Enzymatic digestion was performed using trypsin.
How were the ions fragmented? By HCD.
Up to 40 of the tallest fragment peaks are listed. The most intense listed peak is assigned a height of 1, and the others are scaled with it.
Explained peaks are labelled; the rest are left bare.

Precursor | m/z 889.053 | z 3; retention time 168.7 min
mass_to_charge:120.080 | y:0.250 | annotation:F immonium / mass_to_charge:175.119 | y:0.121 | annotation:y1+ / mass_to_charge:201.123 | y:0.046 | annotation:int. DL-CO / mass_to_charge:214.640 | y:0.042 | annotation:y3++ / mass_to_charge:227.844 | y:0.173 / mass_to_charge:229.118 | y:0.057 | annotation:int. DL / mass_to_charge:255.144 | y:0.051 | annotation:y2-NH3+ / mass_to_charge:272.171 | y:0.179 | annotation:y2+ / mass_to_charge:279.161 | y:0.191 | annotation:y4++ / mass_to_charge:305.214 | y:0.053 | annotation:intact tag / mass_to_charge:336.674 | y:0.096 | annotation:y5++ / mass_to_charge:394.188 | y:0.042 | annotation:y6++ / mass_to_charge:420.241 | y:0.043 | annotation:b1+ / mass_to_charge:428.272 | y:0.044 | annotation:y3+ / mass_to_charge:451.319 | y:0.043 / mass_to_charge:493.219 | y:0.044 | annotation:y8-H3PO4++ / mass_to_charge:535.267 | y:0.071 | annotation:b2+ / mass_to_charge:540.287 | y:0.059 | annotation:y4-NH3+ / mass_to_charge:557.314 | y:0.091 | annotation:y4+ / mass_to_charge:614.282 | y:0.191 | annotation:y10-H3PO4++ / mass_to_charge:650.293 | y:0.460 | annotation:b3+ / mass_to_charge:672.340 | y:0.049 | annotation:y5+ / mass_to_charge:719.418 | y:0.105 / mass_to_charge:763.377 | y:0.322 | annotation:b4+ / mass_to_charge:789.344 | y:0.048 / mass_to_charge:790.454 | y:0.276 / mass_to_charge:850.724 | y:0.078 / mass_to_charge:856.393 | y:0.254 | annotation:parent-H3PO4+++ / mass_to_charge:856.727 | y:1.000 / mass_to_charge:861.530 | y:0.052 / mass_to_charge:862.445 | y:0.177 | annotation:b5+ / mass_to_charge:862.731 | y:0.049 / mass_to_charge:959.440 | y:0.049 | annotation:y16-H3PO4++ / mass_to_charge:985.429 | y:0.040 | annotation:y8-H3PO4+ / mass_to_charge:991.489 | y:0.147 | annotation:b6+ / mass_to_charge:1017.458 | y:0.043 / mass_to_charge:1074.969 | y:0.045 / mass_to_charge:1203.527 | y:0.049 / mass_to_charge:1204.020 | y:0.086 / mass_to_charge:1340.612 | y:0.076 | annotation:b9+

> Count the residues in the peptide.
19 amino acid residues.

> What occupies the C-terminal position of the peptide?
Arginine, R.

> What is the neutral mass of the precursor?
The m/z less the proton mass (1.00728), all multiplied by 3, is 2664.137 Da.

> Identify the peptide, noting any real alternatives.
(tmtpro)-DDDLVEFSDLES(ph)EDDERPR
Posterior probability: 0.99

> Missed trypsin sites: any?
No site was missed.